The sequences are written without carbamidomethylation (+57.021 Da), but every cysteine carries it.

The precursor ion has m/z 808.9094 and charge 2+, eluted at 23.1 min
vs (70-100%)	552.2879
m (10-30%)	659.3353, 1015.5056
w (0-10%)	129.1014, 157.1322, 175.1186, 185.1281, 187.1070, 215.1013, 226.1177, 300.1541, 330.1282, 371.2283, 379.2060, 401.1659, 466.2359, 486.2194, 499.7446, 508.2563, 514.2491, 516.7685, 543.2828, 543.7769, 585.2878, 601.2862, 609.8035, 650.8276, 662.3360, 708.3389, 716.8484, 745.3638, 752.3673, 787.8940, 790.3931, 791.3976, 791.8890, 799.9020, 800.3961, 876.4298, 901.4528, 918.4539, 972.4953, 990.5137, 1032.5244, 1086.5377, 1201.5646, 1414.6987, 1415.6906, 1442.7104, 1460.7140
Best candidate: LADVDAPQQGRSGFR
Probability: 99%
Calculated monoisotopic mass: 1615.8067 Da | Share of listed intensity explained: 91% | Cleavages seen: 9 of 14 | Precursor neutral mass: 1615.804 Da | Order not shown by the fragments: P7-R11, G13-F14
Fragment ions: a(2) = 157.1322, y(1) = 175.1186, b(2) = 185.1281, int DV-CO = 187.1070, int DV = 215.1013, int PQ = 226.1177, b(3) = 300.1541, int DVD = 330.1282, y(3) = 379.2060, int ADVD = 401.1659, y(4) = 466.2359, y(9)-NH3^2+ = 508.2563, b(5) = 514.2491, y(9)^2+ = 516.7685, y(10)-H2O^2+ = 543.2828, y(10)-NH3^2+ = 543.7769, y(10)^2+ = 552.2879, b(6) = 585.2878, y(11)-NH3^2+ = 601.2862, y(11)^2+ = 609.8035, y(12)-NH3^2+ = 650.8276, y(12)^2+ = 659.3353, y(6)-NH3 = 662.3360, y(13)-NH3^2+ = 708.3389, y(13)^2+ = 716.8484, y(14)^2+ = 752.3673, y(7)-NH3 = 790.3931, precursor-H2O^2+ = 799.9020, precursor-NH3^2+ = 800.3961, y(8)-NH3 = 918.4539, y(9)-NH3 = 1015.5056, y(9) = 1032.5244, y(10)-NH3 = 1086.5377, y(11)-NH3 = 1201.5646, a(14) = 1414.6987, a(14) isotope = 1415.6906, b(14) = 1442.7104

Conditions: The sample: run type: standard. Method used for fragmentation: HCD. Sample: chemically synthesised peptides.